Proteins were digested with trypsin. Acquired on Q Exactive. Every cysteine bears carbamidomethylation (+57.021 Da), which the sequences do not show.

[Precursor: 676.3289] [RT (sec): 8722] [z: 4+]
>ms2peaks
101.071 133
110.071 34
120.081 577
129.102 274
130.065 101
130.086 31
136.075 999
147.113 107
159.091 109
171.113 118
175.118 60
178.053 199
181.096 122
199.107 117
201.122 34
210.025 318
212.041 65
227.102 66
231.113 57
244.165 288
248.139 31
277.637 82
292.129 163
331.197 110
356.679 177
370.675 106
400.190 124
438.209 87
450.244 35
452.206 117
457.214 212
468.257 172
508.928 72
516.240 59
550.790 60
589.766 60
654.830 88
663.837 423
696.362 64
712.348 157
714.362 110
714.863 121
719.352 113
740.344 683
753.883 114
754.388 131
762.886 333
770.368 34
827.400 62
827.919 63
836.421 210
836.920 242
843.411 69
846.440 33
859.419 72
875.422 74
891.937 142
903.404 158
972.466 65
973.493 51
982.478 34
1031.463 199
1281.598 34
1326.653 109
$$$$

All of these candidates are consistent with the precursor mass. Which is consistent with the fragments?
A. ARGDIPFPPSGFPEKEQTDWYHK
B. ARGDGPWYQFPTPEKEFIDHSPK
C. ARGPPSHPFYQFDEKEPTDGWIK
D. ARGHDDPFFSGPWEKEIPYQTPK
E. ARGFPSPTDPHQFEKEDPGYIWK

Option B. Match counts for b and y ions: 2 for A, 23 for B, 1 for C, 2 for D and 2 for E.

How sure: confident, 99%
Annotated peaks:
mz,ion
136.075,immonium Y
740.344,b7
120.081,immonium F
663.837,y11^2
762.886,y13^2
244.165,y2
129.102,y1-H2O
836.920,y14^2 isotope
457.214,b5
836.421,y14^2
1031.463,b9
468.257,y4
292.129,int YQ
903.404,b8
712.348,a7
891.937,y15-NH3^2
101.071,immonium Q
754.388,y13-H2O^2 isotope
400.190,b4
181.096,int PT-H2O
714.863,y12^2 isotope
171.113,int PT-CO
199.107,int PT
452.206,b8^2
753.883,y13-H2O^2
714.362,y12^2
331.197,y3
1326.653,y11
159.091,immonium W
147.113,y1
370.675,b7^2
654.830,y11-H2O^2
277.637,b6^2
508.928,y13^3
227.102,int PE
972.466,y8
696.362,y6
827.919,y14-NH3^2
589.766,b10^2
550.790,y9^2
516.240,b9^2
450.244,y4-H2O
110.071,immonium H
130.086,y1-NH3